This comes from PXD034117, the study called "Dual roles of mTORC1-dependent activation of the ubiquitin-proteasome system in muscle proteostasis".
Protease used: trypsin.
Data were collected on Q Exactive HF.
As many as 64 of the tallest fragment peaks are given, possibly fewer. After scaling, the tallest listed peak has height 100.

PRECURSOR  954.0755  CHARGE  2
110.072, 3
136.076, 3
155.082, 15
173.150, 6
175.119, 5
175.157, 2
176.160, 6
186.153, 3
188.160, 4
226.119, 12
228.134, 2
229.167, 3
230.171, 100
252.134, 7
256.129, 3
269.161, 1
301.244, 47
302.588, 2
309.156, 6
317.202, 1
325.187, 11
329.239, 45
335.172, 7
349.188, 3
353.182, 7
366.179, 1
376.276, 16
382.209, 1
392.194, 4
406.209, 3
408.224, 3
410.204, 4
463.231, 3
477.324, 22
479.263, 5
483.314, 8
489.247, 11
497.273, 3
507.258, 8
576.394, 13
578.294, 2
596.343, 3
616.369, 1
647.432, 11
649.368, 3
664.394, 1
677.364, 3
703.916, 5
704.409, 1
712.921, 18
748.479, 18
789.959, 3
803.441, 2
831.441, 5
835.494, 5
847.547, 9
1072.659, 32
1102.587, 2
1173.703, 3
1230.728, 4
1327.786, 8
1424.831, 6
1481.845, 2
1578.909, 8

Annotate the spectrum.
y1 +K[TMT6plex]: 376.276
y2 +T: 477.324
y3 +V: 576.394
y4 +A: 647.432
y5 +T: 748.479
y6 +V: 847.547
y8 +PQ: 1072.659
y9 +T: 1173.703
y10 +G: 1230.728
y11 +P: 1327.786
y11++: 664.394
y12 +P: 1424.831
y12++: 712.921
y13 +G: 1481.845
y14 +P: 1578.909
y14++: 789.959
b1 +[TMT6plex]-V: 329.239
b3 +PG: 483.314
b7: 835.494
y12-H2O++: 703.916
y12-NH3++: 704.409
a1: 301.244
int. PG: 155.082
int. PQ: 226.119
int. QV: 228.134
int. PGP: 252.134
int. PGT: 256.129
int. GPPG: 309.156
int. PQV: 325.187
int. PGPP: 349.188
int. PPGT: 353.182
int. PGPPG: 406.209
int. PQVTA: 497.273
int. PGPPGT: 507.258
int. PPGTPQ: 578.294
int. PQVTAV: 596.343
intact tag: 230.171

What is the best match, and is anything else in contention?
1. [TMT6plex]-VPGPPGTPQVTAVTK[TMT6plex] | high, 99%

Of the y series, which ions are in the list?
y1, y2, y3, y4, y5, y6, y8, y9, y10, y11, y12, y13 and y14.